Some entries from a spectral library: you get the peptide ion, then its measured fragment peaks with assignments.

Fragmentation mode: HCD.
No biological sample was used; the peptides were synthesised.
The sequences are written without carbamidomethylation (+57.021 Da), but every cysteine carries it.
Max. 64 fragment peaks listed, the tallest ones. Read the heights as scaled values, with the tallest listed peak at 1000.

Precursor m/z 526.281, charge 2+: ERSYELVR
101.071: 62
102.055: 82 = a1
110.071: 137
112.087: 185 = immonium R-NH3
115.087: 66
120.081: 115
129.066: 62
129.103: 262
130.087: 83
131.118: 214
133.043: 69
136.076: 288 = immonium Y
147.113: 174
158.093: 155 = y1-NH3
175.119: 1000 = y1
178.065: 119
201.124: 86
212.103: 61
212.150: 159
225.124: 121
227.103: 68
239.115: 92
242.150: 213
249.160: 79
251.113: 102
255.146: 69
257.160: 93 = y2-NH3
269.124: 180 = b2-NH3
272.172: 684
274.188: 78 = y2
286.150: 61 = b2
294.122: 83
304.162: 108
322.118: 558
343.172: 186
379.108: 57
387.271: 192 = y3
403.169: 62
403.232: 65
421.186: 198
429.217: 94
453.245: 96 = y7-NH3 2+
456.256: 141
461.759: 346 = y7 2+
466.138: 58
516.313: 161 = y4
517.271: 381 = precursor-H2O 2+
536.244: 67 = b4
619.319: 311
630.358: 185
665.288: 380 = b5
679.378: 118 = y5
681.314: 59
703.387: 95
729.440: 154
730.363: 93
747.382: 313
750.379: 60 = a6
766.408: 361 = y6
778.374: 315 = b6
849.449: 166 = a7
858.411: 89
877.446: 129 = b7
895.451: 68
Confidence: firm, 99%

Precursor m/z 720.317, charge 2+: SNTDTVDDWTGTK
115.050: 204
129.102: 168 = y1-H2O
130.065: 79
130.086: 103 = y1-NH3
147.113: 238 = y1
157.061: 356
159.091: 235 = immonium W
167.045: 122
171.077: 85
173.129: 116 = int(TV-CO)
174.087: 156 = a2
185.056: 338 = b2-NH3
189.087: 76 = int(TD-CO)
198.087: 65 = int(NT-H2O)
199.071: 122 = int(TD-H2O)
201.123: 78 = int(TV)
202.082: 1000 = b2
216.097: 106 = int(NT)
217.082: 219 = int(TD)
230.150: 65 = y2-H2O
240.098: 84
242.077: 121
248.160: 195 = y2
257.124: 101
268.092: 126
285.119: 176 = b3-H2O
286.103: 116 = b3-NH3
287.170: 72 = y3-H2O
298.140: 69 = int(DTV-H2O)
300.118: 170 = int(TDT-H2O)
302.113: 59 = int(DW)
303.129: 156 = b3
305.181: 604 = y3
316.151: 62 = int(DTV)
318.130: 136 = int(TDT)
330.129: 83 = int(VDD)
383.118: 85
388.219: 128 = y4-H2O
400.146: 59 = b4-H2O
401.129: 73 = b4-NH3
406.229: 808 = y4
417.139: 111 = int(DDW)
418.153: 63 = b4
428.289: 52
431.178: 101 = int(DTVD)
466.156: 74
483.184: 60
484.164: 123
501.190: 63 = b5-H2O
502.174: 79 = b5-NH3
518.186: 71 = int(DDWT)
574.299: 99 = y5-H2O
592.308: 559 = y5
617.258: 54
707.336: 406 = y6
804.350: 119 = y7-H2O
822.362: 894 = y7
903.428: 67 = y8-H2O
921.430: 386 = y8
1004.449: 68
1022.477: 380 = y9
1119.483: 86 = y10-H2O
1137.503: 243 = y10
1238.550: 152 = y11
Confidence: firm, 99%

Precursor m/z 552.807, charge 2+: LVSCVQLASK
110.071: 17
120.081: 21
129.102: 23 = y1-H2O
136.075: 30
147.113: 40 = y1
185.165: 699 = a2
187.107: 19 = int(VS)
201.124: 18
213.159: 410 = b2
215.139: 19
229.118: 24
234.145: 65 = y2
240.133: 14
244.166: 41
248.069: 30 = int(SC)
256.129: 13
295.130: 19
300.191: 60 = b3
305.182: 52 = y3
317.219: 13
323.137: 14
337.152: 14
341.146: 13
347.139: 16 = int(VSC)
355.161: 35
403.216: 35 = y7 2+
403.712: 13
418.267: 67 = y4
426.234: 28
436.221: 65
442.212: 35 = b4-H2O
446.730: 153 = y8 2+
450.720: 15
454.230: 109
460.224: 23 = b4
487.259: 13 = y9-H2O 2+
496.263: 45 = y9 2+
501.258: 15
512.267: 21
512.764: 24
525.301: 22
529.300: 15 = y5-NH3
535.286: 20
543.234: 14
543.804: 128 = precursor-H2O 2+
546.325: 125 = y5
547.317: 29
559.298: 16 = b5
588.282: 19
645.395: 145 = y6
659.320: 13
675.368: 16
680.368: 29
735.373: 17
776.420: 32
800.429: 14 = b7
805.424: 156 = y7
861.457: 28
874.448: 35 = y8-H2O
878.410: 15
892.455: 1000 = y8
935.416: 16
990.492: 15
991.518: 86 = y9
Confidence: firm, 99%